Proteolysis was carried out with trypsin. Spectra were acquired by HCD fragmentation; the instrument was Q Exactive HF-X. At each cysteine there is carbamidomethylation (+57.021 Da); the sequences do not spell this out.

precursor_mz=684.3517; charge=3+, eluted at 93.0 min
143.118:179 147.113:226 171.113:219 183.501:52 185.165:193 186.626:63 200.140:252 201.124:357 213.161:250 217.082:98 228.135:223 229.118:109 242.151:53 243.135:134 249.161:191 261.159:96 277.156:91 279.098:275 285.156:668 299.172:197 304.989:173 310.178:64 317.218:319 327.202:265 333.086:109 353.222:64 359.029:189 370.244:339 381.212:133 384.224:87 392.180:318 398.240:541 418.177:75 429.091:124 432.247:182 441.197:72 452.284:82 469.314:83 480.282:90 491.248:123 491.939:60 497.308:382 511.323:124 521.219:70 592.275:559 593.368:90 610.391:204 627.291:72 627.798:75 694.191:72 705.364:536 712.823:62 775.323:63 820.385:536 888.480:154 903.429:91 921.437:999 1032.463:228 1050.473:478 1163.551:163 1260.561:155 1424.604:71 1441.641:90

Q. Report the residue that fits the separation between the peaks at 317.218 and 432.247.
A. A difference of 115.029 is observed; it matches aspartate (D), residue mass 115.027.

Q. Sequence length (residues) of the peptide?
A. 18 amino acid residues.

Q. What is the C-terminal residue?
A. It is lysine (K).

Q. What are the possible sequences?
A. VANIVIYDLETDLCDGIK
Match probability: 0.99
Other possibilities: none close

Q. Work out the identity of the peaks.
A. a2 143.118, y1 147.113, b2 171.113, internal IV-CO 185.165, internal NI-CO 200.140, internal DL-CO 201.124, internal IV 213.161, internal TD 217.082, internal NI 228.135, internal DL 229.118, internal LE 243.135, internal IY-CO 249.161, internal IY 277.156, internal YD 279.098, b3 285.156, internal ANI 299.172, y3 317.218, internal NIV 327.202, internal CDG 333.086, a4 370.244, b4-NH3 381.212, internal IYD 392.180, b4 398.240, y4 432.247, a5 469.314, b5-NH3 480.282, internal VIYD 491.248, b5 497.308, y5 592.275, b6-NH3 593.368, b6 610.391, y6 705.364, y12-NH3 2+ 712.823, y7 820.385, b8 888.480, y8-H2O 903.429, y8 921.437, y9-H2O 1032.463, y9 1050.473, y10 1163.551, y11-H2O 1260.561, y12 1441.641